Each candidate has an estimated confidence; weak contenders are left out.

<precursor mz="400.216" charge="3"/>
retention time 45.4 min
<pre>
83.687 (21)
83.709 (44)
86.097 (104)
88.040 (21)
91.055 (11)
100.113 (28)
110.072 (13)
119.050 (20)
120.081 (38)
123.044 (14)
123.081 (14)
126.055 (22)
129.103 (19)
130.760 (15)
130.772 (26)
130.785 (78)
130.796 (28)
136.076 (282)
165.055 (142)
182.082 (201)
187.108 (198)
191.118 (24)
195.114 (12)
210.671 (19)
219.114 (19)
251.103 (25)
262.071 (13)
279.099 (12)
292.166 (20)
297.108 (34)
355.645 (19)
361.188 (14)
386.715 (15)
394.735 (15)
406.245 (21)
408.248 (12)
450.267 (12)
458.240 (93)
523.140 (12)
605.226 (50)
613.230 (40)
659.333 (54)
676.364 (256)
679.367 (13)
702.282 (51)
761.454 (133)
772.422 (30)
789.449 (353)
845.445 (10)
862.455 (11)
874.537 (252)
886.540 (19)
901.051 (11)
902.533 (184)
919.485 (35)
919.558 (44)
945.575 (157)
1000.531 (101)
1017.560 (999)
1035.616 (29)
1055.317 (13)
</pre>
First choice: RHRPELIDY, very strong
Calculated mass: 1197.6255 Da; Explained intensity: 67%; Cleavages seen: 5 of 8; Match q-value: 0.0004; Source protein: Alpha-actinin-1 (ACTN1, P12814); Protein positions: 185-193; Organism: Homo sapiens; Order not shown by the fragments: R1-R3, P4-E5
Peak labels:
* 182.08 = y1 +Y
* 297.11 = y2 +D
* 450.27 = b3 +RHR
* 676.36 = b5 +PE
* 789.45 = b6 +L
* 902.53 = b7 +I
* 1017.56 = b8 +D
* 279.10 = y2-H2O
* 659.33 = b5-NH3
* 772.42 = b6-NH3
* 386.72 = b6-NH3++
* 1000.53 = b8-NH3
* 761.45 = a6
* 874.54 = a7
* 86.10 = imm. L/I
* 88.04 = imm. D
* 110.07 = imm. H
* 136.08 = imm. Y

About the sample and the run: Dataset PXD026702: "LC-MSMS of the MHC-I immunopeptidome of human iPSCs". Sampled organism(s): Homo sapiens. Note that the peptides were measured with no protease digestion. Which instrument? Q Exactive HF.